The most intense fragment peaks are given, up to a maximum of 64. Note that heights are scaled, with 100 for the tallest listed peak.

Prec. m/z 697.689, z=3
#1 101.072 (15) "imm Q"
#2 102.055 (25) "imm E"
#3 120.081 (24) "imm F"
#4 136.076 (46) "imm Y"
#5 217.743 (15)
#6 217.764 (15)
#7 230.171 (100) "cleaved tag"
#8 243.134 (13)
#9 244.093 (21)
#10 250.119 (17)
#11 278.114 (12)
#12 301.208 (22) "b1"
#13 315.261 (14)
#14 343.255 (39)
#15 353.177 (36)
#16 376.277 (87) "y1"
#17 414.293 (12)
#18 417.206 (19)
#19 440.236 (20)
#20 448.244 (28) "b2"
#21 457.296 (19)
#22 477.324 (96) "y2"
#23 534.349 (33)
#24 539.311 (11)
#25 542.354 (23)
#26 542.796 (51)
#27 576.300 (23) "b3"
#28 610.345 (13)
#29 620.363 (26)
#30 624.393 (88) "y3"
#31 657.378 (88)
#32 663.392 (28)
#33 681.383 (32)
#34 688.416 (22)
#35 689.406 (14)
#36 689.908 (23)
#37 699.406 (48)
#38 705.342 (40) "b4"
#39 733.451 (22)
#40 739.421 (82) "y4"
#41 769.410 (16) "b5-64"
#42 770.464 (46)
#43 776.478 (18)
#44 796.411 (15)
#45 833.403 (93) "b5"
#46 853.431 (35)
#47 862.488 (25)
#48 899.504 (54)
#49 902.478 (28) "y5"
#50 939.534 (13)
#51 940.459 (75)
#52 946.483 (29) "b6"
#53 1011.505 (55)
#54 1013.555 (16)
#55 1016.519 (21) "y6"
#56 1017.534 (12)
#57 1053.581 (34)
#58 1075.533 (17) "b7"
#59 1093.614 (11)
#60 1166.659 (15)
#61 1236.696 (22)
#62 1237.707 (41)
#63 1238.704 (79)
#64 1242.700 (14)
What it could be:
1) (tmt)-AM(ox)QEQLENYDFTK(tmt)	firm
Chemical formula: C86[13C]8H145N19[15N]2O30S
Calculated mass: 2090.0396 Da
Bonds covered: 12 of 12
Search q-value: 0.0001
Precursor neutral mass: 2090.045 Da

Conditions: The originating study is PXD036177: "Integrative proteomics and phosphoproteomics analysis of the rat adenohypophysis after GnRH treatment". The sample derives from Rattus norvegicus. Recorded for this sample: material: adenohypophysis; multiplexed conditions: negative control and GnRH (gonadorelin) treated. Digestion of the proteins employed trypsin. The peptide ions were fragmented by HCD; the mass spectrometer was Q Exactive HF.